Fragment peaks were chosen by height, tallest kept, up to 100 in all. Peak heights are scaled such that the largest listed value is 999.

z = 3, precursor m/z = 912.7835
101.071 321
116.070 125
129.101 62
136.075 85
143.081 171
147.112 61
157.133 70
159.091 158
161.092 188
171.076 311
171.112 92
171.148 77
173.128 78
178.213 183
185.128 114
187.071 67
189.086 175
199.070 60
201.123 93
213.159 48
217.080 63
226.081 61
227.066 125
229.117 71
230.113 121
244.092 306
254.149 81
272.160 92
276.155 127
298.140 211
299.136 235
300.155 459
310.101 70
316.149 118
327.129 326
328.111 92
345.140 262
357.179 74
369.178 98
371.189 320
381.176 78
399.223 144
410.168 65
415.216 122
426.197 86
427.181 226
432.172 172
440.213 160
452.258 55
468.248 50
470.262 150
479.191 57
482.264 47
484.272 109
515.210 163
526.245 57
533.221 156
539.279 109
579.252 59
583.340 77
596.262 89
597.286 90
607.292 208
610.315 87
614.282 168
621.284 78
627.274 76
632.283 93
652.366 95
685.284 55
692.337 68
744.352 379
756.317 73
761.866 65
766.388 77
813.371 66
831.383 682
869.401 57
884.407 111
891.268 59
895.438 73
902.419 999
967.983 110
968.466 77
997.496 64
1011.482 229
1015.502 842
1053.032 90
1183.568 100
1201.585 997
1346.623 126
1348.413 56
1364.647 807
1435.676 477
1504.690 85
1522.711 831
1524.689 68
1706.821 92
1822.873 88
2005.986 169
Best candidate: STQDTVVALDALSAYWIASHTTEEK, 0.99
Modified residues: none; Calculated monoisotopic mass: 2735.3290 Da; Mass error: -0.1 ppm; Intensity explained: 77%; Cleavages seen: 18 of 24; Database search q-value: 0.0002; Neutral mass: 2735.329 Da
Peak assignments: [(147.112, "y1"), (276.155, "y2"), (607.292, "y5"), (744.352, "y6"), (831.383, "y7"), (902.419, "y8"), (1015.502, "y9"), (1201.585, "y10"), (1364.647, "y11"), (1435.676, "y12"), (1522.711, "y13"), (761.866, "y13(2+)"), (1706.821, "y15"), (967.983, "y17(2+)"), (2005.986, "y18"), (1053.032, "y19(2+)"), (189.086, "b2"), (432.172, "b4"), (533.221, "b5"), (632.283, "b6"), (129.101, "y1-18"), (813.371, "y7-18"), (884.407, "y8-18"), (997.496, "y9-18"), (1183.568, "y10-18"), (1346.623, "y11-18"), (1504.690, "y13-18"), (171.076, "b2-18"), (299.136, "b3-18"), (515.210, "b5-18"), (614.282, "b6-18"), (161.092, "a2"), (157.133, "int(AL-28)"), (171.112, "int(VA)"), (173.128, "int(TV-28)"), (185.128, "int(AL)"), (187.071, "int(DA)"), (199.070, "int(DT-18)"), (201.123, "int(TV)"), (217.080, "int(DT)"), (229.117, "int(LD)"), (230.113, "int(TQ)"), (244.092, "int(QD)"), (254.149, "int(ALS-18)"), (272.160, "int(ALS)"), (298.140, "int(DTV-18)"), (300.155, "int(ALD)"), (316.149, "int(DTV)"), (327.129, "int(TQD-18)"), (345.140, "int(TQD)"), (371.189, "int(ALDA)"), (399.223, "int(VALD)"), (415.216, "int(DTVV)"), (101.071, "imm. Q"), (136.075, "imm. Y"), (159.091, "imm. W")]

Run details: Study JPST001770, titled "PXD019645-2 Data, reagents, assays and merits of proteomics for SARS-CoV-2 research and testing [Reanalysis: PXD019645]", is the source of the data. The sample was digested using trypsin. The experiment used Orbitrap Fusion Lumos as its mass spectrometer.